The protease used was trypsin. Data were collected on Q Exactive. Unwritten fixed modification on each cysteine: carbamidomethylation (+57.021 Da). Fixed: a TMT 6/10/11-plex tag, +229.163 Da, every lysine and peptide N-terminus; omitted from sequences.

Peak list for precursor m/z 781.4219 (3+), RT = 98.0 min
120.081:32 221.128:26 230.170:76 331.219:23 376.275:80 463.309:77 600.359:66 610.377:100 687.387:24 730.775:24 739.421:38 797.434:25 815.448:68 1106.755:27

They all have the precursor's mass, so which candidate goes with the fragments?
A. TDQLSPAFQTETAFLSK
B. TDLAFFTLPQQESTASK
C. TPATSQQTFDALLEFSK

Best fit: C
Matched b and y ions per candidate: 4 for A, 3 for B and 8 for C.

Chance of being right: 0.99
Annotated peaks: 376.275: y1 | 463.309: y2 | 610.377: y3 | 739.421: y4 | 331.219: b1 | 600.359: b4 | 687.387: b5 | 815.448: b6 | 797.434: b6-H2O | 120.081: F immonium | 230.170: intact tag